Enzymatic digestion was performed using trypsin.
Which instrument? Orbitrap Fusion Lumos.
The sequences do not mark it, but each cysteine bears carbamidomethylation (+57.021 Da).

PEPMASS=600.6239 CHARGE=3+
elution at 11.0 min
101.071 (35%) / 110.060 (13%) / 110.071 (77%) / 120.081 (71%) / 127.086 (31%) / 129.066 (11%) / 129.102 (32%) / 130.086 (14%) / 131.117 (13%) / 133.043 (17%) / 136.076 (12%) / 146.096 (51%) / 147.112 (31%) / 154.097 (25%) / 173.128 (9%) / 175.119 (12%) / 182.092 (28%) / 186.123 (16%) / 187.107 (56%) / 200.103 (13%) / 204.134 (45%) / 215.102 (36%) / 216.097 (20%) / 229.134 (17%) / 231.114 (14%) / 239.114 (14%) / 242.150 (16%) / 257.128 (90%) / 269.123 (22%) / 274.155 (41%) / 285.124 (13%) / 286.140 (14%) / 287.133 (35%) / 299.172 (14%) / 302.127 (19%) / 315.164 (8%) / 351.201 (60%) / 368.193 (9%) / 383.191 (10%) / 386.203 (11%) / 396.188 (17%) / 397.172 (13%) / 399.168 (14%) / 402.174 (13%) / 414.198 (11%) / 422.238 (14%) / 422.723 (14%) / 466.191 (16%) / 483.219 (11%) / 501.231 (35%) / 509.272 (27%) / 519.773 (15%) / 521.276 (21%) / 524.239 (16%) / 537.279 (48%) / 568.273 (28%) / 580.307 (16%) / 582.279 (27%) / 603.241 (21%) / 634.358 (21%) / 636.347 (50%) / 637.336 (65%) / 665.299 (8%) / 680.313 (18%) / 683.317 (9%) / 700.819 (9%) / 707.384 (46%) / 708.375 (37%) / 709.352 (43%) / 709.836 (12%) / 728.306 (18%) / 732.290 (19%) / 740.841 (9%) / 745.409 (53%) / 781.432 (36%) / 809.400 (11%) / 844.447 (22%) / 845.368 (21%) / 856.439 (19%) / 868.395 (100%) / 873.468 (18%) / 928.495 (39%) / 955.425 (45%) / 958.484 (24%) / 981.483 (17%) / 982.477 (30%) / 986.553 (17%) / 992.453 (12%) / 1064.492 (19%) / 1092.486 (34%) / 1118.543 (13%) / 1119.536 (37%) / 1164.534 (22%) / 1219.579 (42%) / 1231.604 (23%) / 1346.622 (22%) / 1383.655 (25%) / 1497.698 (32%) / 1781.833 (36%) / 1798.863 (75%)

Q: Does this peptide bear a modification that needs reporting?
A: Yes. On the peptide: cyclisation to pyroglutamate on the N-terminus.

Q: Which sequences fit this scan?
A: [-17.0265]-QASLADCLNHAVGFASR (confidence 99%)

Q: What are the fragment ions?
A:
101.07 → imm(Q)
110.07 → imm(H)
120.08 → imm(F)
133.04 → imm(C(cam))
175.12 → y1+
383.19 → b4+
422.72 → y8++
537.28 → y5+
636.35 → y6+
665.30 → y12-NH3++
700.82 → y13-NH3++
707.38 → y7+
809.40 → y15++
844.45 → y8+
958.48 → y9+
1231.60 → y11+
1346.62 → y12+

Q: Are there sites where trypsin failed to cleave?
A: Zero missed sites.

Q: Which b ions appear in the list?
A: b4.

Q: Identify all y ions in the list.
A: y1, y5, y6, y7, y8, y9, y11, y12 and y15.

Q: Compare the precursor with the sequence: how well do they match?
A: The theoretical m/z is 600.6213, which gives an error of +4.3 ppm.